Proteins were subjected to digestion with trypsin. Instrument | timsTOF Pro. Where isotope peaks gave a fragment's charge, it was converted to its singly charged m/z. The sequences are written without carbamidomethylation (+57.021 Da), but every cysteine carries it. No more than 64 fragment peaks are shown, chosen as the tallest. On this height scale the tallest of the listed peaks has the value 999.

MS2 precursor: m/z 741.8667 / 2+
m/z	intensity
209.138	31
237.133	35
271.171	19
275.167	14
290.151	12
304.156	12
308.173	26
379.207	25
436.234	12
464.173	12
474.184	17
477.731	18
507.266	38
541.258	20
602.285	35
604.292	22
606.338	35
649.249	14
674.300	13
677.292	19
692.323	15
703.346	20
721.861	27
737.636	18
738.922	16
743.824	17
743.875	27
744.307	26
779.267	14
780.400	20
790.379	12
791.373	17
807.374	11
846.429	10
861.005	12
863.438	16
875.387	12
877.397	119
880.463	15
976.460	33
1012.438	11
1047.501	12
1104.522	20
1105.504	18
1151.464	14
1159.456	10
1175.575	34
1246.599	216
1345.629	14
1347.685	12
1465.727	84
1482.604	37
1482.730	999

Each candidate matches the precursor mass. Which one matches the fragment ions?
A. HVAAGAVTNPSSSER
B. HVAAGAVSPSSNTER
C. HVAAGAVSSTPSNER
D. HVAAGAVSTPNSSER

The answer is HVAAGAVSSTPSNER, option C. Totals of matched b and y ions: 13 for A, 14 for B, 17 for C and 14 for D.

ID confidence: 99%
Annotated peaks:
  1482.730 precursor
  1246.599 y13
  877.397 y8
  507.266 b6
  606.338 b7
  237.133 b2
  602.285 y5
  1175.575 y12
  976.460 y9
  209.138 a2
  308.173 b3
  379.207 b4
  780.400 b9
  703.346 y6
  1104.522 y11
  863.438 b10-H2O
  1047.501 y10
  304.156 y2
  790.379 y7
  436.234 b5